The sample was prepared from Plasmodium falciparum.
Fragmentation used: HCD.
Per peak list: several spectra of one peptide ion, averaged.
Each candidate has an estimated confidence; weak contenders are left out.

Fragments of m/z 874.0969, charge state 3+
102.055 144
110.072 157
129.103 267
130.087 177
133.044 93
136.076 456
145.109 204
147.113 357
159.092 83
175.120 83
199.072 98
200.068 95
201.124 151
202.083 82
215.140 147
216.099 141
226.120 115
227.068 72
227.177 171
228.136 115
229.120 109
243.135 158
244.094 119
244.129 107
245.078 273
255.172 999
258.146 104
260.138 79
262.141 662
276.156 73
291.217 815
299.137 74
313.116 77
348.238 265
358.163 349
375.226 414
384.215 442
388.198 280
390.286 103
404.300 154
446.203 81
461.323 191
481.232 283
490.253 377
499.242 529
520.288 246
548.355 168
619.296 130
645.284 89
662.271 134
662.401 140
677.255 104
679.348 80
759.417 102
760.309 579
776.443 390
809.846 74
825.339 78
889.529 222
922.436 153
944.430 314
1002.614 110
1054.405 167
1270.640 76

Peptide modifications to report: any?
Yes (an iTRAQ 4-plex tag on the N-terminus, carbamidomethylation on C4 and an iTRAQ 4-plex tag on K21).

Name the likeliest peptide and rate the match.
- (+144.10)-DQPC(+57.02)DIASQESNELINNSGIK(+144.10), near certain

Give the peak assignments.
102.06,immonium E
133.04,immonium C(cam)
145.11,cleaved tag
258.15,int(SGI)
260.14,b1
291.22,y1
388.20,b2
404.30,y2
461.32,y3
548.36,y4
645.28,b4
662.40,y5
759.42,y6-NH3
760.31,b5
776.44,y6
889.53,y7
944.43,b7
1002.61,y8